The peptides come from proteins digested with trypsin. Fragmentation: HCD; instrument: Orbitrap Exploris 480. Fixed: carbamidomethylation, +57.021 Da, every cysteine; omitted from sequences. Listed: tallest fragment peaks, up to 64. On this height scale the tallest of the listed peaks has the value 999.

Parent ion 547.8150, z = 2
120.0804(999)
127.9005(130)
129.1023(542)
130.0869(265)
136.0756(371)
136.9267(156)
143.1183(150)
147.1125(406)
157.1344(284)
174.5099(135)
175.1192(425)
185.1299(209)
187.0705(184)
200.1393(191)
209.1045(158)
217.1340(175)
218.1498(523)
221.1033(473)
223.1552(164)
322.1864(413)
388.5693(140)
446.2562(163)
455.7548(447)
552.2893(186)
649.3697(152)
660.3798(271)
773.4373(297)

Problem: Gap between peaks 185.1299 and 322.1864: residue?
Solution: Here the gap is 137.0565, a match for histidine (H) with its residue mass of 137.0589.

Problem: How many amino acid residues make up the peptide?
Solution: 10 residues in total.

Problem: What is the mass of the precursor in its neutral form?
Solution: Using (m/z − 1.00728) × 2, the mass is 1093.615 Da.

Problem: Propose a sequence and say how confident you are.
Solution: LAHIDVVEAK, 99%

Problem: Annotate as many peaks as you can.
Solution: y_1-H2O = 129.1023 | y_2 = 218.1498 | y_8(2+) = 455.7548 | b_3 = 322.1864 | y_1 = 147.1125 | y_7 = 773.4373 | a_2 = 157.1344 | y_1-NH3 = 130.0869 | b_2 = 185.1299 | y_2-H2O = 200.1393 | y_4 = 446.2562 | b_6 = 649.3697

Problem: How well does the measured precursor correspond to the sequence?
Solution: That is an error of +2.1 ppm, since the calculated m/z is 547.8139.

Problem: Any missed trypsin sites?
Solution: The peptide contains none.

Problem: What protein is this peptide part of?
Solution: Peptidase M20 dimerisation domain-containing protein (Rmet_3665, Q1LH39), residues 115 to 124.

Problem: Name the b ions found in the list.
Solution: b2, b3 and b6.